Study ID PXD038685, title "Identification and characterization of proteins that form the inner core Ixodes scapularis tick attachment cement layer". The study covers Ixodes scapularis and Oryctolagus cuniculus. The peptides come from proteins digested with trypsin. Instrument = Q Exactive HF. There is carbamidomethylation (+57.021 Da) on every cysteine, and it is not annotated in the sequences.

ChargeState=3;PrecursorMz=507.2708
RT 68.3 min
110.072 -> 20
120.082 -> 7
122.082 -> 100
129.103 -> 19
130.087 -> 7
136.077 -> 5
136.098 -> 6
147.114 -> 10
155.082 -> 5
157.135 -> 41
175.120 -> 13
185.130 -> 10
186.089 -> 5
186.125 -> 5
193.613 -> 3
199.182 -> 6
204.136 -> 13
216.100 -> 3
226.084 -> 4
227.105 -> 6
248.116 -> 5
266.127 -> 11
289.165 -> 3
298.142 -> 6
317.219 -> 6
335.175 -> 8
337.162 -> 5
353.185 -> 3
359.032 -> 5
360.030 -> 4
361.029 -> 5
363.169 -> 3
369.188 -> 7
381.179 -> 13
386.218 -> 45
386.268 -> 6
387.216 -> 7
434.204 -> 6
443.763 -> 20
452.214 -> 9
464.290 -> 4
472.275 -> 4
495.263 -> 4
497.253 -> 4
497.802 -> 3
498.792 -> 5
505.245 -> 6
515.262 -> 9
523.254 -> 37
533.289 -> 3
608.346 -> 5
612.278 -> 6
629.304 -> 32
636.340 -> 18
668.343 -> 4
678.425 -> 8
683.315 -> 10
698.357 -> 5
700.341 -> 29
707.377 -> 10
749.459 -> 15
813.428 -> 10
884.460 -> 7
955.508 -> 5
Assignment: ALPGPEAAIANEPNR
Match probability: 0.99
Mods: none
Precursor error: +7.6 ppm
Bond coverage: 10 of 14
Order not shown by the fragments: A1-L2, P3-E6
Fragment assignments: 386.218 [y3] | 157.135 [a2] | 523.254 [PGPEAA internal] | 629.304 [y5] | 700.341 [y6] | 636.340 [b7] | 381.179 [PGPE internal] | 175.120 [y1] | 683.315 [y6-NH3] | 707.377 [b8] | 185.130 [b2] | 813.428 [y7] | 452.214 [PGPEA internal] | 515.262 [y4] | 369.188 [y3-NH3] | 884.460 [y8] | 612.278 [y5-NH3] | 298.142 [PEA internal] | 608.346 [a7] | 955.508 [y9] | 497.253 [y4-H2O] | 668.343 [y13 2+] | 289.165 [y2] | 193.613 [y3 2+]